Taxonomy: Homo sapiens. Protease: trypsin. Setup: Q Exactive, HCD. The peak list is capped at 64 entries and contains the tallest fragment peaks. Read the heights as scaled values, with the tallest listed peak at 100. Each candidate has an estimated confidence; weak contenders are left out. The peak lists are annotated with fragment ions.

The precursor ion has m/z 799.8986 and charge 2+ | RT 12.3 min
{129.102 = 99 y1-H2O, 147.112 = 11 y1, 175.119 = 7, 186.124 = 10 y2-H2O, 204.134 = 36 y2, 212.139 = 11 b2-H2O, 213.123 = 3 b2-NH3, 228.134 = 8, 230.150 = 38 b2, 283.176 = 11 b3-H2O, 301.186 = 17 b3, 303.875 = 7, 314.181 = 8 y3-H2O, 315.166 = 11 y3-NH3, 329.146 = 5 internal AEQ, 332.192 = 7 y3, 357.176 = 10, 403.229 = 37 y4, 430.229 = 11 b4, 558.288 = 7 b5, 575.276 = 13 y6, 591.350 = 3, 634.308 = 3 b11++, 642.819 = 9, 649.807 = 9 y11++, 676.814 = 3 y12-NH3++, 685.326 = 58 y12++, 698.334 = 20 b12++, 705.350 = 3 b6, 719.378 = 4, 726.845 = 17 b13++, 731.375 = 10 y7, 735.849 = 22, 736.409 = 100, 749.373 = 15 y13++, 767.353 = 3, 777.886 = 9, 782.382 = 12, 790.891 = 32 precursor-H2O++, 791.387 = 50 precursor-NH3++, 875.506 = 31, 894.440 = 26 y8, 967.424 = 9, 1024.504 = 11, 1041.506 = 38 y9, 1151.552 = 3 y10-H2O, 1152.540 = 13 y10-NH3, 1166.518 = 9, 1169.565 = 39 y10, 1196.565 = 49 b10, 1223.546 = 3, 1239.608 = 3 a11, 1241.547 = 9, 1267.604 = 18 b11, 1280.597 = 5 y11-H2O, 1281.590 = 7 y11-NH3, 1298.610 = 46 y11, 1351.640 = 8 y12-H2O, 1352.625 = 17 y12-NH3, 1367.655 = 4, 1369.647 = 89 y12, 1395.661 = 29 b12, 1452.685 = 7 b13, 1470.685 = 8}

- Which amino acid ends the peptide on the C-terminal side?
  K, lysine.

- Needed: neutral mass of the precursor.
  1597.783 Da, i.e. (m/z − 1.00728) × 2.

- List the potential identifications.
  TKAEQFYRGDAQGK
ID confidence: 0.99

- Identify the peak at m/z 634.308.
  The identity of the m/z 634.308 peak is b11++: the first 11 residues (TKAEQFYRGDA), charge 2+.